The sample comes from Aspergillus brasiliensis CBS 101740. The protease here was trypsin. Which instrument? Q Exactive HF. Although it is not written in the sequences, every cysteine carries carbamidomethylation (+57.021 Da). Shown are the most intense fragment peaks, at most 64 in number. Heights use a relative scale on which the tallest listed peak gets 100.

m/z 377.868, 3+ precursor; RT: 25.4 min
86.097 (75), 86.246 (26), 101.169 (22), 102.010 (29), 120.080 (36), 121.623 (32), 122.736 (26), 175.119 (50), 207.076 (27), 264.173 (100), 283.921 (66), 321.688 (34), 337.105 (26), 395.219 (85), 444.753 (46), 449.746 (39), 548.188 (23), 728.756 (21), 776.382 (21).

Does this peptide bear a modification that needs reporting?
Negative.

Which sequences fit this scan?
NEVFDVPRR, 99%

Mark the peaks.
120.08,immonium F
175.12,y1
264.17,y4++
321.69,y5++
395.22,y6++
444.75,y7++

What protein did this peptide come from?
Bactericidal permeability-increasing protein (ASPBRDRAFT_136066, A0A1L9U708), residues 727 to 735.

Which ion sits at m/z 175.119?
m/z 175.119 represents y1, namely the last residue (R), charge 1+.